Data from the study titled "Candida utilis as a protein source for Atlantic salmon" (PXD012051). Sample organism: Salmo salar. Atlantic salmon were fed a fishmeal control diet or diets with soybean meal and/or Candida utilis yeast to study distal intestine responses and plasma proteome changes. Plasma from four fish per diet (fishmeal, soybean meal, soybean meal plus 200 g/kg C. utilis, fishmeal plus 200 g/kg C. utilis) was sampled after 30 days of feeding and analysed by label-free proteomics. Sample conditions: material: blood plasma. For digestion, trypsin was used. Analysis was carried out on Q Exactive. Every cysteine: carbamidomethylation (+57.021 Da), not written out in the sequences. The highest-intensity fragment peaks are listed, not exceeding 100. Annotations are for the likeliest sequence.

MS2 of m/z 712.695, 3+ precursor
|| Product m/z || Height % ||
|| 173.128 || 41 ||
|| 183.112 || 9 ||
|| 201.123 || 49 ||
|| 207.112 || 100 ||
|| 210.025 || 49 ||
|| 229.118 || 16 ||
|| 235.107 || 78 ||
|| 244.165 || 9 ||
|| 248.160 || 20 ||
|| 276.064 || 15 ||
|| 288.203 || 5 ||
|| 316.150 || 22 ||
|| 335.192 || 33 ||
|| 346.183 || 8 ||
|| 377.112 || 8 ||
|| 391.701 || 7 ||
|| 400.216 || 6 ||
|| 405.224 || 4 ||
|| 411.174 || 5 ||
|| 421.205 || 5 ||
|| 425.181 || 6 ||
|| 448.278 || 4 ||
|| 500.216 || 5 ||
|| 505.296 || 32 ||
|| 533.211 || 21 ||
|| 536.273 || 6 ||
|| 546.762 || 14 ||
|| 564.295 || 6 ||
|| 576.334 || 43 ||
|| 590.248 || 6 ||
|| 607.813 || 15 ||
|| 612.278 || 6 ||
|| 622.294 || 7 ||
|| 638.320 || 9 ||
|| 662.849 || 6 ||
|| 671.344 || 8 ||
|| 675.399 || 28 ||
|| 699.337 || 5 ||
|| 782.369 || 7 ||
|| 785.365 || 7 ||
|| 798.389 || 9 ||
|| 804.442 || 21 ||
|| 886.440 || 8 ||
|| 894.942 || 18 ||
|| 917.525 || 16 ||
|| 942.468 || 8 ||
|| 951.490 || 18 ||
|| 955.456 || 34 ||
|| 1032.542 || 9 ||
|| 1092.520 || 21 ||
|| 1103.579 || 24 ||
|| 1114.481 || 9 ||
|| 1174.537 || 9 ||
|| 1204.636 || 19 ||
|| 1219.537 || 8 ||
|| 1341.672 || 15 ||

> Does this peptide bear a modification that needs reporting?
No reportable modification.

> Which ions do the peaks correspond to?
- 248.160: y2
- 335.192: y3
- 448.278: y4
- 505.296: y5
- 576.334: y6
- 675.399: y7
- 804.442: y8
- 917.525: y9
- 1032.542: y10
- 1103.579: y11
- 1204.636: y12
- 671.344: y13^2+
- 894.942: y17^2+
- 951.490: y18^2+
- 235.107: b2
- 1219.537: b11
- 942.468: y18-18^2+
- 207.112: a2
- 173.128: internal LS-28
- 183.112: internal LS-18
- 201.123: internal LS
- 229.118: internal DL
- 400.216: internal ALSQ

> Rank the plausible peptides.
YALSQMTHTADLEVAGLSTK, 99%